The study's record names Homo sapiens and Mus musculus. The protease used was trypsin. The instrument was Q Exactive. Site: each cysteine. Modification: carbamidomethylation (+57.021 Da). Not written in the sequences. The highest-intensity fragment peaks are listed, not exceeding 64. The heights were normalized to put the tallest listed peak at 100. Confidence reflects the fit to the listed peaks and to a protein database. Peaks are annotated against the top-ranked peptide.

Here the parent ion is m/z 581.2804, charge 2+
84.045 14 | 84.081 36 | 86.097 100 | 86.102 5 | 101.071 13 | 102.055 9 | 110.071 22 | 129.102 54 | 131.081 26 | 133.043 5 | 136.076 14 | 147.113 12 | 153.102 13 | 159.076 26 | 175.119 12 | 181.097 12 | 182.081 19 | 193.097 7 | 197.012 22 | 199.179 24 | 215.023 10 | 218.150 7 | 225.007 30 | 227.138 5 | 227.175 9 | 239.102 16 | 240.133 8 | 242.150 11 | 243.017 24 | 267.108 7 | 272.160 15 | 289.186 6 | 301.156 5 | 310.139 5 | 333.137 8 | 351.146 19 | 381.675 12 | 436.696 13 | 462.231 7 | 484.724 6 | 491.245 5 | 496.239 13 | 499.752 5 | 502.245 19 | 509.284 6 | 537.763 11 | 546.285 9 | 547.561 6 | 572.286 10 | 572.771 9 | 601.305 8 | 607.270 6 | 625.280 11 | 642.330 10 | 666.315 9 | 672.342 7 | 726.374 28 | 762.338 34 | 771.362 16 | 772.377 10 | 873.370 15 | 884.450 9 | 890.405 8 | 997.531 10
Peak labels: {"84.045": "E-H2O immonium", "84.081": "K-NH3 immonium", "86.097": "L/I immonium", "101.071": "Q immonium", "102.055": "E immonium", "110.071": "H immonium", "131.081": "a2", "136.076": "Y immonium", "159.076": "b2", "182.081": "y1", "239.102": "y2", "242.150": "internal LQ", "267.108": "internal HE", "272.160": "b3", "381.675": "y6++", "436.696": "y7-H2O++", "462.231": "b8++", "496.239": "y4", "502.245": "y8++", "537.763": "y9++", "572.771": "p-NH3++", "607.270": "y5-H2O", "625.280": "y5", "666.315": "b6", "762.338": "y6", "873.370": "y7-NH3", "890.405": "y7"}
Top hit: SALQHEKEGY
Reliability: almost certain, 99%
Mass error: +0.0 ppm
Explained intensity: 52%
Bonds covered: 8 of 9
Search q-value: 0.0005
Neutral mass: 1160.546 Da
Termini: one end was not made by the enzyme